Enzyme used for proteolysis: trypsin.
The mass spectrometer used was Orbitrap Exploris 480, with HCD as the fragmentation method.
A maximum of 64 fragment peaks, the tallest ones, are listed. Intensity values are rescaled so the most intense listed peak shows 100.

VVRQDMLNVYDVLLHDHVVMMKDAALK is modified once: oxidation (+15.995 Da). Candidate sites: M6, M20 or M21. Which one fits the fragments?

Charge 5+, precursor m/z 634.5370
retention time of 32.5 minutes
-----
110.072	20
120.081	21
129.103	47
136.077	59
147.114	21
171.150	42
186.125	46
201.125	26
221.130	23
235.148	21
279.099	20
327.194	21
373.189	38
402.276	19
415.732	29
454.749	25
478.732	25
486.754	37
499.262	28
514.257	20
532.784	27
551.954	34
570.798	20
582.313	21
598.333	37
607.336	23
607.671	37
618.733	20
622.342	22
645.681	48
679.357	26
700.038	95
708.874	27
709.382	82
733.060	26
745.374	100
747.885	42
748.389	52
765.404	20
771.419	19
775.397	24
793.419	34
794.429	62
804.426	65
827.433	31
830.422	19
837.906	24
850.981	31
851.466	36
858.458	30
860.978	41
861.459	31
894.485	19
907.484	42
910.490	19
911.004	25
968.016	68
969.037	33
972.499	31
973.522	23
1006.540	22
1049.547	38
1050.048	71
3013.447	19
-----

The residue carrying it is M6: VVRQDM[Oxidation]LNVYDVLLHDHVVMMKDAALK. Localization to M6 is in line with y(18)+++ at 700.038, b(6)+ at 745.374 and y(17)++ at 968.016; localization to M20 is not. The signal assigned to y(18)+++ at 700.038, b(6)+ at 745.374 and y(17)++ at 968.016 is compatible with M6 and not with M21.

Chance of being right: 99%
Marked peaks: 745.374 is b(6)+, 700.038 is y(18)+++, 1050.048 is y(18)++ isotope, 968.016 is y(17)++, 804.426 is y(14)++, 136.077 is imm(Y), 748.389 is y(13)++ isotope, 645.681 is y(17)+++, 129.103 is y(1)-H2O+, 171.150 is a(2)+, 907.484 is y(8)+, 747.885 is y(13)++, 860.978 is y(15)++, 373.189 is b(6)++, 1049.547 is y(18)++, 598.333 is b(5)+, 607.671 is y(16)+++ isotope, 486.754 is b(8)++, 972.499 is b(8)+, 858.458 is b(7)+, 499.262 is internal VRQD, 733.060 is y(19)+++, 679.357 is y(12)++, 607.336 is y(16)+++, 1006.540 is y(9)+, 147.114 is y(1)+, 110.072 is imm(H), 279.099 is internal YD, 910.490 is y(16)++, 402.276 is y(4)+